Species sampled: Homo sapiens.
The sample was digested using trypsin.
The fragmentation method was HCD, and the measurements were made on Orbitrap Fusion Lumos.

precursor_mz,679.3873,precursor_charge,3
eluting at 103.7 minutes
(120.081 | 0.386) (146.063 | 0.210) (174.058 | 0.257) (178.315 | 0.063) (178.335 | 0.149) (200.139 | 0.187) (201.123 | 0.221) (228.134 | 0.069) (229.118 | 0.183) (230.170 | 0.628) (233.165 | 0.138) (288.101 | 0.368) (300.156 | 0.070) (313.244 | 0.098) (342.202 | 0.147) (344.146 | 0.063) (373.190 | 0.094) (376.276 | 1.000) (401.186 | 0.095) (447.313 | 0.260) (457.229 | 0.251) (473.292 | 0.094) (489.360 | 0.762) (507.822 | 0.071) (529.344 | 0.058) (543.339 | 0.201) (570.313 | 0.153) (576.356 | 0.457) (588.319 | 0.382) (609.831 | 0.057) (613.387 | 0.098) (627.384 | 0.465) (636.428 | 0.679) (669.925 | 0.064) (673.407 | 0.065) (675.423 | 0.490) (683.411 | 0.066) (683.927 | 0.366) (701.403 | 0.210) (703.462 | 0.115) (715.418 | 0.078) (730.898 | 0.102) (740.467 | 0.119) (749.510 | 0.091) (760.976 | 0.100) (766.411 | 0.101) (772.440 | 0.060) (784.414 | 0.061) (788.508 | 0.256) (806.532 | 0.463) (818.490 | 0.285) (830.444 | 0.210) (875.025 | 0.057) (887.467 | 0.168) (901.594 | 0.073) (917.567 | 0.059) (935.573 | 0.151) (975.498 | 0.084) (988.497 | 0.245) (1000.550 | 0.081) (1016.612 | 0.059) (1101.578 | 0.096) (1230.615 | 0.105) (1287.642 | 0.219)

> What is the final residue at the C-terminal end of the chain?
Lysine, symbol K.

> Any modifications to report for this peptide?
The answer is yes: acetylation on the N-terminus, a TMT 6/10/11-plex tag on K6 and a TMT 6/10/11-plex tag on K13.

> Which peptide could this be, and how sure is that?
(ac)-MNIDDK(tmt)LEGLFLK(tmt), 99%

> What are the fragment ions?
imm(F) 120.08; a1 146.06; b1 174.06; internal NI-CO 200.14; internal ID-CO 201.12; internal NI 228.13; internal ID 229.12; whole tag 230.17; b2 288.10; internal LEG 300.16; internal IDD 344.15; a3 373.19; y1 376.28; b3 401.19; internal DK(tmt) 473.29; y2 489.36; internal DDK(tmt) 588.32; y3 636.43; internal IDDK(tmt) 701.40; y8++ 703.46; internal DK(tmt)LE 715.42; y4 749.51; y9++ 760.98; y5 806.53; y10++ 818.49; y11++ 875.03; y6-H2O 917.57; y6 935.57; b6 988.50; b7 1101.58; b8 1230.62; b9 1287.64

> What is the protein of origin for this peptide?
Zinc finger protein 148 (ZNF148, Q9UQR1), residues 1 to 13.

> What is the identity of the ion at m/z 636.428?
What appears at m/z 636.428 is y3, namely the last 3 residues (FLK), charge 1+.

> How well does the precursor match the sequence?
Computed m/z 679.3883, giving -1.4 ppm error.

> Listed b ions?
b1, b2, b3, b6, b7, b8 and b9.